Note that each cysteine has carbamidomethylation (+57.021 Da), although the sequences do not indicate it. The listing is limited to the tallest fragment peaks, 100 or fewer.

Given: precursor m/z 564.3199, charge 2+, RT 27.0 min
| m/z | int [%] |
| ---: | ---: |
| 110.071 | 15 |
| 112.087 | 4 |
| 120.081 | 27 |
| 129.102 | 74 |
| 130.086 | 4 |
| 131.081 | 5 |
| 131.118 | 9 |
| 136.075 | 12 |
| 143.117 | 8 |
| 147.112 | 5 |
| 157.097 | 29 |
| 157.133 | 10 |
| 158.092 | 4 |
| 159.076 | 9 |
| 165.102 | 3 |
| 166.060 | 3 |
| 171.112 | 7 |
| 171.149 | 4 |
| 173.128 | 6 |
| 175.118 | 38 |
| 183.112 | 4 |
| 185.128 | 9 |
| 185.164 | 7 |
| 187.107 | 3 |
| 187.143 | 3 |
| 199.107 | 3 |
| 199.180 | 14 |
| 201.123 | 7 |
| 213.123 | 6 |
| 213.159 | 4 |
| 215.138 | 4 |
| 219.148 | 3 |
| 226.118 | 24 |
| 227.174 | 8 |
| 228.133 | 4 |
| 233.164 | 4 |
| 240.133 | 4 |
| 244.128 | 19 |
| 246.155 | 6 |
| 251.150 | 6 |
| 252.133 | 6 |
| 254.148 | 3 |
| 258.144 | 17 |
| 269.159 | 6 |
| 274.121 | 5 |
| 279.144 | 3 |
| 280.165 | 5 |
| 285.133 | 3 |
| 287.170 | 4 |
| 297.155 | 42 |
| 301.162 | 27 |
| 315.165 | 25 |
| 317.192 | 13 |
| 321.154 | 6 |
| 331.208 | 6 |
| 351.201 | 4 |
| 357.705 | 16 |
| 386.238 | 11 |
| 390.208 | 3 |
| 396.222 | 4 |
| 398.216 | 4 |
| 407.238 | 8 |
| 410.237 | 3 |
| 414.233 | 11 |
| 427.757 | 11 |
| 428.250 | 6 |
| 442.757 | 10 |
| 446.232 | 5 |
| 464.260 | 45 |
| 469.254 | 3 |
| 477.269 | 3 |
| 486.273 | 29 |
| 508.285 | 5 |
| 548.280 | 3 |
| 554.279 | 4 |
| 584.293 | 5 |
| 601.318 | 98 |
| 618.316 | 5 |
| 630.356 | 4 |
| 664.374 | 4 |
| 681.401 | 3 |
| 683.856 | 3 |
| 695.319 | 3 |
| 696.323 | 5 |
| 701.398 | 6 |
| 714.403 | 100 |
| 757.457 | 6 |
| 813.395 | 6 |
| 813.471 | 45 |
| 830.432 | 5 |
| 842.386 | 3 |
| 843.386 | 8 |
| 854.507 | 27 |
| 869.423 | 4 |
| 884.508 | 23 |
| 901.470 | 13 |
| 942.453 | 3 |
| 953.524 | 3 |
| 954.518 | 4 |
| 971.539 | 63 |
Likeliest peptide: GVSAVIHFAAR, probability 99%
Mods: none | Theoretical neutral mass: 1126.6247 Da | Precursor mass error: +0.5 ppm | Explained intensity: 74% | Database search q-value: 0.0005 | Order taken from the database: G1-V2
Labelled peaks:
  110.071 imm H
  112.087 imm R-17
  120.081 imm F
  129.102 a2
  131.081 int SA-28
  143.117 int AV-28
  157.097 b2
  158.092 y1-17
  159.076 int SA
  171.112 int AV
  175.118 y1
  185.164 int VI-28
  187.107 int VS
  213.159 int VI
  226.118 b3-18
  240.133 int VSA-18
  244.128 b3
  246.155 y2
  251.150 int IH
  258.144 int VSA
  285.133 int HF
  287.170 a4
  297.155 b4-18
  301.162 y5^2+
  315.165 b4
  317.192 y3
  357.705 y6^2+
  386.238 a5
  396.222 b5-18
  398.216 int IHF
  407.238 y7^2+
  414.233 b5
  442.757 y8^2+
  464.260 y4
  469.254 int IHFA
  486.273 y9^2+
  584.293 y5-17
  601.318 y5
  664.374 b7
  714.403 y6
  813.471 y7
  884.508 y8
  953.524 b10
  954.518 y9-17
  971.539 y9

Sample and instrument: The sample: organism: Homo sapiens; material: ancient dental calculus; protein fraction: insoluble (GuHCl). The proteins had been digested by trypsin.